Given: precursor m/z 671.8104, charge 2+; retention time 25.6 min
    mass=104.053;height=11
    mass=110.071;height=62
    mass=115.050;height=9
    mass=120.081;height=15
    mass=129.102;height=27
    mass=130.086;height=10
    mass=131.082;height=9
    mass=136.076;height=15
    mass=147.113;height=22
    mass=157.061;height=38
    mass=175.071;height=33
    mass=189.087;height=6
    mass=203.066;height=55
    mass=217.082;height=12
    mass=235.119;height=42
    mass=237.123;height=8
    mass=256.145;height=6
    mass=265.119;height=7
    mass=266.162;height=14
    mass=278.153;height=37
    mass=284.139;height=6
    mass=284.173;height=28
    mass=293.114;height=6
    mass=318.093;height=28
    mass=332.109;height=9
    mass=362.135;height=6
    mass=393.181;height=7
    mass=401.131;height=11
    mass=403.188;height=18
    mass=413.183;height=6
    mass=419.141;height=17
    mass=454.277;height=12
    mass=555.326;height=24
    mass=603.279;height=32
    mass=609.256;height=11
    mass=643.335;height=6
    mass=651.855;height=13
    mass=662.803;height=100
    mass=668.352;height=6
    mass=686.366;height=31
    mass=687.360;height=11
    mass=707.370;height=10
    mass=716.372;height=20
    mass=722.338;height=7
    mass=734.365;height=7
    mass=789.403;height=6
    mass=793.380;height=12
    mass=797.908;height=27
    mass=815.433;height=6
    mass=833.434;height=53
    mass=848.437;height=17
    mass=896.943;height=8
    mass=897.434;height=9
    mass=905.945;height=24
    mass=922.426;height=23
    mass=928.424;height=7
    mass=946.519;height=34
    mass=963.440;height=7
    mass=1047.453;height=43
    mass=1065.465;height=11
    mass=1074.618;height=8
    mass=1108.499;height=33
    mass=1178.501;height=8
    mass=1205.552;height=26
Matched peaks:
147.11 y1
278.15 y2
393.18 y3
609.26 y5
722.34 y6
793.38 y7
922.43 y8
1108.50 y9
1205.55 y10
603.28 y10^2+
235.12 b2
734.37 b6
1065.47 b9
129.10 y1-18
130.09 y1-17
403.19 b3-18
1047.45 b9-18
1178.50 b10-18
662.80 parent-18^2+
189.09 internal-SE-28
217.08 internal-SE
256.15 internal-PW-28
284.14 internal-PW
332.11 internal-SED
413.18 internal-PWE
104.05 imm M
110.07 imm H
Putative peptide: HPWEALSEDMK (firm, 99%)
PTMs: none
Calculated mass: 1341.6023 Da
Mass error: +2.9 ppm
Bonds covered: 9 of 10
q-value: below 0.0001
From protein: Small ribosomal subunit protein bS1 (Celly_0178, F0RGI8)
Residues: 310-320
Measured neutral mass: 1341.606 Da
Probably co-isolated: SDDTYENNKLFMTGLHK, 3+, precursor 671.65. Ions: b2 203.07, y2 284.17, b3 318.09, b4 419.14, y4 454.28, y5 555.33, y6 686.37, y7 833.43, y8 946.52, y9 1074.62

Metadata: The study covers Cellulophaga lytica and Pseudosulfitobacter pseudonitzschiae. Proteolytic enzyme: trypsin. Setup: Orbitrap Exploris 480, HCD.